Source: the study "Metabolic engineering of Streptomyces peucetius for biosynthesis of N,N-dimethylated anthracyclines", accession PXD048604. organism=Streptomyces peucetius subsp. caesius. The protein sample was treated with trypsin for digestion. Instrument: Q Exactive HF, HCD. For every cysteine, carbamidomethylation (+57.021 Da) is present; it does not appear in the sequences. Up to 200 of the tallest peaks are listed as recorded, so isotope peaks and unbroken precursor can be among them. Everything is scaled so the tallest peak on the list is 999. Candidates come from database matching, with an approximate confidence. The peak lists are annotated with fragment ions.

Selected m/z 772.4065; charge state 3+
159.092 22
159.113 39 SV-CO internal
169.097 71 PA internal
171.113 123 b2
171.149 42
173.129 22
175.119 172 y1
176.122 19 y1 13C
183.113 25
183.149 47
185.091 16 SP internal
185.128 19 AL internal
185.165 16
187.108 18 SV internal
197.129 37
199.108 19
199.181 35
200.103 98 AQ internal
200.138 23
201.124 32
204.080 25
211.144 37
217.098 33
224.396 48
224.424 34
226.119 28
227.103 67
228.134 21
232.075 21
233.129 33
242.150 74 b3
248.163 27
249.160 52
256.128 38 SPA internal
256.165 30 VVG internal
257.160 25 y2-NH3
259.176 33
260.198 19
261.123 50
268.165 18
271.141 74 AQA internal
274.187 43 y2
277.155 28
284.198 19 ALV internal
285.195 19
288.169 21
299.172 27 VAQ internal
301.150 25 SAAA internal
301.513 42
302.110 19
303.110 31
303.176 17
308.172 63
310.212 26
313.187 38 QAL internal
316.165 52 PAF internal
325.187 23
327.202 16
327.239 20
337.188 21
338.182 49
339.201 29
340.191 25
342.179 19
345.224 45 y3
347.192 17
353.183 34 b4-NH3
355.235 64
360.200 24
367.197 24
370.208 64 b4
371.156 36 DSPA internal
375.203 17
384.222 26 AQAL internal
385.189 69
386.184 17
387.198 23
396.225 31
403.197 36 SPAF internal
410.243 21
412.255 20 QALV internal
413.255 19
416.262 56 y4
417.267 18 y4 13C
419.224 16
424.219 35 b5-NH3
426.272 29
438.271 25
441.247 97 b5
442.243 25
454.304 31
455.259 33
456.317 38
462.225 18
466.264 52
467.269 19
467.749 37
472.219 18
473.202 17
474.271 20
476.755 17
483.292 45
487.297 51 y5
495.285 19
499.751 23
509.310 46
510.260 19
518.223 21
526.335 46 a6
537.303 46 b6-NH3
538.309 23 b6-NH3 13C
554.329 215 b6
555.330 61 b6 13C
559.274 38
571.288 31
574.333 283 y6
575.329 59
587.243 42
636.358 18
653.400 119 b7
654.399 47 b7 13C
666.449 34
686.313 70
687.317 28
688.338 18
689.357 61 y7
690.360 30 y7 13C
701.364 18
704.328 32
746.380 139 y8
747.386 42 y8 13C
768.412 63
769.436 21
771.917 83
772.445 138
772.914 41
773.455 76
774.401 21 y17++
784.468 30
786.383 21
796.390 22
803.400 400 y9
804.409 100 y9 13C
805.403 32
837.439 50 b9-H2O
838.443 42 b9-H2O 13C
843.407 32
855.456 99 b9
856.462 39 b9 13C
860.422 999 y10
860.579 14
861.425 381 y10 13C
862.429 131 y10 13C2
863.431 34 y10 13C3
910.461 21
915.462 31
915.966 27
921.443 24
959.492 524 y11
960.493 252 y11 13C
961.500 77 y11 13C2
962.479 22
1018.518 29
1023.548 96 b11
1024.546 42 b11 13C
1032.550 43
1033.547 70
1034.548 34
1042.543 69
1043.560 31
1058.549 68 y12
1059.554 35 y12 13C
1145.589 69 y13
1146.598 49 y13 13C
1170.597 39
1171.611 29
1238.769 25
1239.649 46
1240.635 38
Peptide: AVAQALVDSPAFSVVGGGDSAAAVR
Chance of being right: 0.99
Modifications: none
Backbone bonds with an ion: 22 of 24
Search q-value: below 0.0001